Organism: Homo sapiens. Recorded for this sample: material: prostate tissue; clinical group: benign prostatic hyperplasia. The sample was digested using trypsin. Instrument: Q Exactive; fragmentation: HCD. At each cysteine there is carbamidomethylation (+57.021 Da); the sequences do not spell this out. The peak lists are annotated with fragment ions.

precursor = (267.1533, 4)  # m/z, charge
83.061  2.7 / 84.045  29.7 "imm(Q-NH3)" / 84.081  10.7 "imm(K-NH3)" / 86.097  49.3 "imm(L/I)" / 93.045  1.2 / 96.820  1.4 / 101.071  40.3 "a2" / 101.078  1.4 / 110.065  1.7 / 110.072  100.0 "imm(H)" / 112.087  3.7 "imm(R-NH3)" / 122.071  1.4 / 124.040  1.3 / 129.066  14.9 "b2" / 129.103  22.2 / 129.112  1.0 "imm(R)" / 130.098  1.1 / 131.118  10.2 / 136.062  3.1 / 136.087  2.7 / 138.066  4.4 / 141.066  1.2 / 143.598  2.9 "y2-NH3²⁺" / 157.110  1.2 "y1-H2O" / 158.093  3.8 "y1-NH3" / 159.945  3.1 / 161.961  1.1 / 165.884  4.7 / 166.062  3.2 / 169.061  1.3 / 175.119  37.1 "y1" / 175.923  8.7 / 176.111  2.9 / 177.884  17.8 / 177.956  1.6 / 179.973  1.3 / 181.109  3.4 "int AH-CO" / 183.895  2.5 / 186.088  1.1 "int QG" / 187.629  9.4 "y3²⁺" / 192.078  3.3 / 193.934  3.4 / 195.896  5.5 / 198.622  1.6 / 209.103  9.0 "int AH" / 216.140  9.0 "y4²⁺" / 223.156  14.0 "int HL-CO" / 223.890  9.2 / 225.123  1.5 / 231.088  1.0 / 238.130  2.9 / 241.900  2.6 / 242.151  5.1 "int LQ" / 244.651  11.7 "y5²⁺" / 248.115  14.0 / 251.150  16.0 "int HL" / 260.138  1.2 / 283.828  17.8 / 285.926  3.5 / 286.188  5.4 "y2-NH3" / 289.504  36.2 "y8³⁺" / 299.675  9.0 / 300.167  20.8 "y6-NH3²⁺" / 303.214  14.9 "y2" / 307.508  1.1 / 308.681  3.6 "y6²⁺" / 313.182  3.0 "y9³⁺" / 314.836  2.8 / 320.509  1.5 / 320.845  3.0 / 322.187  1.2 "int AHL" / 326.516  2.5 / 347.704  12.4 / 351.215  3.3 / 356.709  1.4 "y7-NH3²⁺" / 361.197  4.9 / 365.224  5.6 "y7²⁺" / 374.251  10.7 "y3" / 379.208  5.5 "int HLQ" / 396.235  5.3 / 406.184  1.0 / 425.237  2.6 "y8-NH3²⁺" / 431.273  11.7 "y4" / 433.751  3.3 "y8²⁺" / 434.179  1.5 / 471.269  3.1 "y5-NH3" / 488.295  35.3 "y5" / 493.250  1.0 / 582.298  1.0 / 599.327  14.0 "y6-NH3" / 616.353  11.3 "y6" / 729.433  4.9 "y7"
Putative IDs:
* AGAHLQGGAKR	0.99
PTMs: none | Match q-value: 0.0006 | Source protein: Glyceraldehyde-3-phosphate dehydrogenase (GAPDH, P04406) | Position in protein: 108-118 | Organism: Homo sapiens | Observed mass: 1064.584 Da